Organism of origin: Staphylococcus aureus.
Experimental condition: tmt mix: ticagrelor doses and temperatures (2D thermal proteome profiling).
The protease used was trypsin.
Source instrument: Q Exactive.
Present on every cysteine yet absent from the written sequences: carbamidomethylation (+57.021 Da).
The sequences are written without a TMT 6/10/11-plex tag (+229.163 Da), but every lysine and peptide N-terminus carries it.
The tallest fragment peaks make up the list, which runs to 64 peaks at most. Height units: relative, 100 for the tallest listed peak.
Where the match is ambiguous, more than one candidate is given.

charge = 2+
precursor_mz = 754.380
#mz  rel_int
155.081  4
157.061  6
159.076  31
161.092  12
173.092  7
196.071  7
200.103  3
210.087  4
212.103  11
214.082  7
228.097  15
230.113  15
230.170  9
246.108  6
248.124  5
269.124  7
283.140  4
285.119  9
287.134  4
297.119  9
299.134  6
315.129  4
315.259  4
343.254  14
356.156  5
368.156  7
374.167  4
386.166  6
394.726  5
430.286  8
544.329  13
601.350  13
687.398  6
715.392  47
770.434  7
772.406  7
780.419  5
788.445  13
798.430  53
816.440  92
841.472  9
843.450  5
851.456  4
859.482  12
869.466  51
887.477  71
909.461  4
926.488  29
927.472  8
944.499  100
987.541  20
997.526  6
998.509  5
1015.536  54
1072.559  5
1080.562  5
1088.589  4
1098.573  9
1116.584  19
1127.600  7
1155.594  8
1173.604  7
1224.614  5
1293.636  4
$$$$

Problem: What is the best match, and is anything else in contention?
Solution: LSNGNTAGATGSSAA
Chance of being right: 0.99
Other candidates: -

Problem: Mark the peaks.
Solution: 161.092 is y2, 248.124 is y3, 343.254 is b1, 430.286 is b2, 544.329 is b3, 601.350 is b4, 715.392 is b5, 816.440 is b6, 887.477 is b7, 944.499 is b8, 1015.536 is b9, 1116.584 is b10, 1173.604 is b11, 230.113 is y3-H2O, 374.167 is y5-H2O, 798.430 is b6-H2O, 869.466 is b7-H2O, 926.488 is b8-H2O, 927.472 is b8-NH3, 997.526 is b9-H2O, 998.509 is b9-NH3, 1098.573 is b10-H2O, 1155.594 is b11-H2O, 315.259 is a1, 687.398 is a5, 788.445 is a6, 859.482 is a7, 987.541 is a9, 1088.589 is a10, 155.081 is TA-H2O internal, 159.076 is TG internal, 173.092 is TA internal, 200.103 is AGA internal, 228.097 is TGS-H2O internal, 246.108 is TGS internal, 269.124 is NTA-H2O internal, 287.134 is NTA internal, 230.170 is cleaved tag

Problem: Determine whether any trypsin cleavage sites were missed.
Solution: Zero.

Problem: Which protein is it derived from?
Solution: Probable transglycosylase IsaA (isaA, P60158), residues 148 to 162; it is shared, with other genes numbering 5.